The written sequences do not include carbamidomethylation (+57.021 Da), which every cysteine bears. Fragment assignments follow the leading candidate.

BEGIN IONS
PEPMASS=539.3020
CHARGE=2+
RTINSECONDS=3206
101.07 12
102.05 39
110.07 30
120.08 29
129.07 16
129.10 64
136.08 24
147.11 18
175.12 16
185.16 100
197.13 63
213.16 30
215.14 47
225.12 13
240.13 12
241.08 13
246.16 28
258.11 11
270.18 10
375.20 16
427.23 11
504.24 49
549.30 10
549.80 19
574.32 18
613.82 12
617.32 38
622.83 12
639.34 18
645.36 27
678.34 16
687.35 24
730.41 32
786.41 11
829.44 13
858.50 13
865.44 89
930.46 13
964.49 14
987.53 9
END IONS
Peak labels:
mz,ion
185.16,a2
865.44,y9
129.10,y1-H2O
102.05,imm. E
213.16,b2
645.36,y7
136.08,imm. Y
147.11,y1
574.32,y6
270.18,b3
Hits:
- LVGYAGGLEAK	99%
Modified residues: none
Mass error: +2.6 ppm
Share of listed intensity explained: 40%
Bonds covered: 5 of 10
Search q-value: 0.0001
Precursor neutral mass: 1076.589 Da
Order not fixed by the main ion series: L1-V2, G6-A10
Looks chimeric with: EIEEQEKLIEEAR (3+), giving y1 175.12, y2 246.16, y3 375.20, y4 504.24, y5 617.32, y6 730.41

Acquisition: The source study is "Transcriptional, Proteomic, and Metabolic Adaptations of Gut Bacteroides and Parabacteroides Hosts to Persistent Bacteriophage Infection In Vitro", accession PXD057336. Enzymatic digestion was performed using trypsin. MS2 spectra: HCD, acquired on Orbitrap Exploris 480.